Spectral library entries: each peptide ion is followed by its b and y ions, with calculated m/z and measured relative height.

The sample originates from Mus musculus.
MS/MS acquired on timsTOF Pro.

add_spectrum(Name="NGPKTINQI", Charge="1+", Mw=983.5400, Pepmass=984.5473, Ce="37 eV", masses=[397.219,498.267,588.335,611.351,725.394,813.483,853.453,870.504], heights=[73,98,64,60,76,33,100,79], label=["b4","b5","y5","b6","b7","y7","b8","y8"])

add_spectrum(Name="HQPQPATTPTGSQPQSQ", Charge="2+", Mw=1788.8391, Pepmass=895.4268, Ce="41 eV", masses=[362.167,459.220,491.236,587.278,659.326,674.310,760.374,832.380,861.421,929.432,958.474,1030.480,1059.522], heights=[13,100,15,17,12,3,14,7,15,28,9,13,12], label=["y3","y4","b4","y5","b6","y6","b7","y8","b8","y9","b9","y10","b10"])

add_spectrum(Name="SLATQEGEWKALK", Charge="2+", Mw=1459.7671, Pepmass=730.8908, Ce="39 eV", masses=[459.329,630.309,645.408,774.451,816.373,831.472,960.515,1088.573], heights=[56,100,36,53,61,69,71,83], label=["y4","b6","y5","y6","b8","y7","y8","y9"])

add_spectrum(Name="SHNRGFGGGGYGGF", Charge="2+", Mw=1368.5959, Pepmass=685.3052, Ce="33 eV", masses=[495.242,500.214,671.278,699.332,813.375,870.397,927.418,1090.481], heights=[54,28,76,100,58,62,20,38], label=["b4","y5","y8","b6","b8","b9","b10","b11"])

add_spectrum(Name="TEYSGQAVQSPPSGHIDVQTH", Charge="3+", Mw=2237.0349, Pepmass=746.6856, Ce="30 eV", masses=[394.161,594.294,637.810,666.273,737.310,751.373,786.892,836.378,850.921,879.432,922.948,1004.480], heights=[51,53,100,50,31,65,59,35,45,42,37,55], label=["b3","y11²⁺","y12²⁺","b6","b7","y14²⁺","y15²⁺","b8","y16²⁺","y17²⁺","y18²⁺","y19²⁺"])

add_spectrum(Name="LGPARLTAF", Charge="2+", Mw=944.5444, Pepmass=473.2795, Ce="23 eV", masses=[338.171,451.255,495.304,607.356,608.388,678.393,709.436,775.446,780.473,832.468], heights=[11,8,9,10,28,25,41,64,60,100], label=["y3","y4","b5","y5","b6","y6","b7","y7","b8","y8"])

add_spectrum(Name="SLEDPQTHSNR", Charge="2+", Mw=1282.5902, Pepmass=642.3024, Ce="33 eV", masses=[330.166,376.194,445.193,513.253,542.246,614.300,742.359,771.352,839.412,908.411,954.439,995.443,1083.481], heights=[73,72,53,53,100,64,59,81,13,59,69,14,81], label=["b3","y3","b4","y4","b5","y5","y6","b7","y7","b8","y8","b9","y9"])